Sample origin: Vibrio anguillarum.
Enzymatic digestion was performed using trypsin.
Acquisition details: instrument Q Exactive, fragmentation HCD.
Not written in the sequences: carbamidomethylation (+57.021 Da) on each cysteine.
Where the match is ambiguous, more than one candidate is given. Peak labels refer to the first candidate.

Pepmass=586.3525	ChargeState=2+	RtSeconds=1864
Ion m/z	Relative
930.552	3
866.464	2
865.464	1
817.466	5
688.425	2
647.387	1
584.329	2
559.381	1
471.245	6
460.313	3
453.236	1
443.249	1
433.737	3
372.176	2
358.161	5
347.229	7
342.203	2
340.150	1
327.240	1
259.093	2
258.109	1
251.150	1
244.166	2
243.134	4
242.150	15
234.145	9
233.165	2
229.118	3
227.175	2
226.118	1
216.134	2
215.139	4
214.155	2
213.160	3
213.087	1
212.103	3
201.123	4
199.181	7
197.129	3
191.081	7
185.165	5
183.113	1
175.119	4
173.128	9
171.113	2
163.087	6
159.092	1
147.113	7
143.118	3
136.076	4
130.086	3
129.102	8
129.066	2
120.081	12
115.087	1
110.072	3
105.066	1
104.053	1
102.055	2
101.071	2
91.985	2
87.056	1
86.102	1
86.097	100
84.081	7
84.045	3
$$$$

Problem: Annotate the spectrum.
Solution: 147.11 = y1 +K, 234.15 = y2 +S, 347.23 = y3 +I, 460.31 = y4 +I, 559.38 = y5 +V, 688.43 = y6 +E, 817.47 = y7 +E, 930.55 = y8 +I, 129.07 = b2 +AG, 242.15 = b3 +I, 129.10 = y1-H2O, 130.09 = y1-NH3, 216.13 = y2-H2O, 101.07 = a2, 214.16 = a3, 143.12 = internal-GI-CO, 171.11 = internal-GI, 173.13 = internal-IS-CO, 183.11 = internal-IS-H2O, 185.17 = internal-VI-CO, 199.18 = internal-II-CO, 201.12 = internal-IS, 213.16 = internal-VI, 215.14 = internal-IE-CO, 227.18 = internal-II, 229.12 = internal-EV, 243.13 = internal-IE, 259.09 = internal-EE, 340.15 = internal-EEV-H2O, 342.20 = internal-EVI, 358.16 = internal-EEV, 372.18 = internal-IEE, 471.25 = internal-IEEV, 84.05 = Imm-E-H2O, 84.08 = Imm-K-NH3, 86.10 = Imm-L/I, 102.06 = Imm-E

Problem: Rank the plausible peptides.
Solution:
1. AGIIEEVIISK (near certain, 99%)